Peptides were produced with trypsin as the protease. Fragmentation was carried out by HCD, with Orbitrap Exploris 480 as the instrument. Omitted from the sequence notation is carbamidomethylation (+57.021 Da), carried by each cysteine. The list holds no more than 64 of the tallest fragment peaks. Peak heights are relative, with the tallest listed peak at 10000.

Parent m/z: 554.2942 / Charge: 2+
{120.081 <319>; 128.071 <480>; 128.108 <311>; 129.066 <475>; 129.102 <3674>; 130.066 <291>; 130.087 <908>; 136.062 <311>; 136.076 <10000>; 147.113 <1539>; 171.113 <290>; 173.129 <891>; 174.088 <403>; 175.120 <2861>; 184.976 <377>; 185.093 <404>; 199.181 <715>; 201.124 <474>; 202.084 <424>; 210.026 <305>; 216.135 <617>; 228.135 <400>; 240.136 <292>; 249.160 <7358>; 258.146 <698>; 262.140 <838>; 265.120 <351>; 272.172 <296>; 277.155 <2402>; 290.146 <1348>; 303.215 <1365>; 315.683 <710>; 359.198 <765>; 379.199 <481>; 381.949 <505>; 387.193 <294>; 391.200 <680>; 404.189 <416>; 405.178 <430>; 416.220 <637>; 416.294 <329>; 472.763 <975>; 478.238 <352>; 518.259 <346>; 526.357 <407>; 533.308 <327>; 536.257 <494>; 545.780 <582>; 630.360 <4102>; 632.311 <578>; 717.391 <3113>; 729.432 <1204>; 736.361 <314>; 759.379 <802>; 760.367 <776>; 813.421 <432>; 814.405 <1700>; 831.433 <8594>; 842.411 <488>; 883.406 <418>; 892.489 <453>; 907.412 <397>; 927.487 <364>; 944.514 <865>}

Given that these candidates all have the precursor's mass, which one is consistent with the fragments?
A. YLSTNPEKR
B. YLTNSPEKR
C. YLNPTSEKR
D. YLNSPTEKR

D

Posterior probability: 99%
Labelled peaks:
- 175.120: y1
- 303.215: y2
- 533.308: y4
- 630.360: y5
- 315.683: y5++
- 717.391: y6
- 359.198: y6++
- 831.433: y7
- 416.220: y7++
- 944.514: y8
- 472.763: y8++
- 277.155: b2
- 391.200: b3
- 813.421: y7-H2O
- 814.405: y7-NH3
- 927.487: y8-NH3
- 249.160: a2
- 545.780: precursor-NH3++
- 174.088: NS-CO internal
- 185.093: SP internal
- 202.084: NS internal
- 228.135: LN internal
- 240.136: EK-H2O internal
- 258.146: EK internal
- 136.076: imm Y